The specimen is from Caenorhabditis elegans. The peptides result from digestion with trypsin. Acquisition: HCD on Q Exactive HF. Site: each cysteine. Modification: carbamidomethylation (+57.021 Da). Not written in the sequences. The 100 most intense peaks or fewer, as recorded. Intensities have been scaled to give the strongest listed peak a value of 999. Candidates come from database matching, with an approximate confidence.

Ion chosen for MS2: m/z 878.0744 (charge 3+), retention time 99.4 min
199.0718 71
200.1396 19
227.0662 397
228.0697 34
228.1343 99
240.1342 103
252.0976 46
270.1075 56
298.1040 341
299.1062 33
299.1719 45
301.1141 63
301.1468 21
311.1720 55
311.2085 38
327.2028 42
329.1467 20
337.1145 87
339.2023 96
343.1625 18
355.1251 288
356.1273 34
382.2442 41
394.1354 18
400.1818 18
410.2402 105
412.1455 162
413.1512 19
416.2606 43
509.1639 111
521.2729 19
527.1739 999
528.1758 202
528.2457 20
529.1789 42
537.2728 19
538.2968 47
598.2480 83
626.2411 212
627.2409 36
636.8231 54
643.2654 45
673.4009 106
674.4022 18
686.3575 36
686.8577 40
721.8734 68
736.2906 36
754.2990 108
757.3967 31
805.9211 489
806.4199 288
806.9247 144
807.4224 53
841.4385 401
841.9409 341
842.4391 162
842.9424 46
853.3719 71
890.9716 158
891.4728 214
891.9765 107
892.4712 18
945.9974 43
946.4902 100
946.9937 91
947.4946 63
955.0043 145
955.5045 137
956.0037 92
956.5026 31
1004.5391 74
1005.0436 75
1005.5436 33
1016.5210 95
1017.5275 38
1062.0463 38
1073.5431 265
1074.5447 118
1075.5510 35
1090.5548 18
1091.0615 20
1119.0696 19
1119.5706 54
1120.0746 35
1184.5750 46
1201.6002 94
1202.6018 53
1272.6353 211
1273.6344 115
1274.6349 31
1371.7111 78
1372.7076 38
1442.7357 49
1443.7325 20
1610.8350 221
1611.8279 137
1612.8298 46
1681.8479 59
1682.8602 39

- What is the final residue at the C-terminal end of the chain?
  R = arginine.

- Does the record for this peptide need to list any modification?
  Yes, modified as follows: acetylation on the N-terminus and phosphorylation on S1.

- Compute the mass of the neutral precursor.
  2631.201 Da, the result of (m/z minus 1.00728) times 3.

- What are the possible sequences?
  [Acetyl]-S[Phospho]DAGGDVQVAPAAVAQGPMDKEGALR
Probability correct: 99%

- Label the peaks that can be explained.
  416.26  y4
673.40  y6
1016.52  y9
1073.54  y10
537.27  y10++
1201.60  y11
1272.64  y12
636.82  y12++
1371.71  y13
686.36  y13++
1442.74  y14
721.87  y14++
757.40  y15++
1610.84  y16
805.92  y16++
1681.85  y17
841.44  y17++
890.97  y18++
955.00  y19++
1004.54  y20++
1062.05  y21++
1090.55  y22++
1119.07  y23++
1184.58  y11-NH3
946.00  y19-H2O++
946.49  y19-NH3++
227.07  b2-H3PO4
298.10  b3-H3PO4
355.13  b4-H3PO4
412.15  b5-H3PO4
527.17  b6-H3PO4
626.24  b7-H3PO4
754.30  b8-H3PO4
853.37  b9-H3PO4
200.14  int. VQ-CO
228.13  int. VQ
240.13  int. APA
299.17  int. QVA
301.11  int. DAGG
311.17  int. APAA
327.20  int. VQV
329.15  int. GGDV
339.20  int. VAPA
343.16  int. DVQ
400.18  int. GDVQ
410.24  int. PAAVA
538.30  int. PAAVAQ
228.07  b2-H3PO4 13C
299.11  b3-H3PO4 13C
356.13  b4-H3PO4 13C
413.15  b5-H3PO4 13C
528.18  b6-H3PO4 13C
529.18  b6-H3PO4 13C2
627.24  b7-H3PO4 13C
674.40  y6 13C
686.86  y13++ 13C
806.42  y16++ 13C
806.92  y16++ 13C2
807.42  y16++ 13C3
841.94  y17++ 13C
842.44  y17++ 13C2
842.94  y17++ 13C3
891.47  y18++ 13C
891.98  y18++ 13C2
892.47  y18++ 13C3
946.99  y19-NH3++ 13C
947.49  y19-NH3++ 13C2
955.50  y19++ 13C
956.00  y19++ 13C2
956.50  y19++ 13C3
1005.04  y20++ 13C
1005.54  y20++ 13C2
1017.53  y9 13C
1074.54  y10 13C
1075.55  y10 13C2
1091.06  y22++ 13C
1202.60  y11 13C
1273.63  y12 13C
1274.63  y12 13C2
1372.71  y13 13C
1443.73  y14 13C
1611.83  y16 13C
1612.83  y16 13C2
1682.86  y17 13C

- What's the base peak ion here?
  m/z 527.1739 represents b6-H3PO4, namely the first 6 residues (SDAGGD), charge 1+ after loss of phosphoric acid.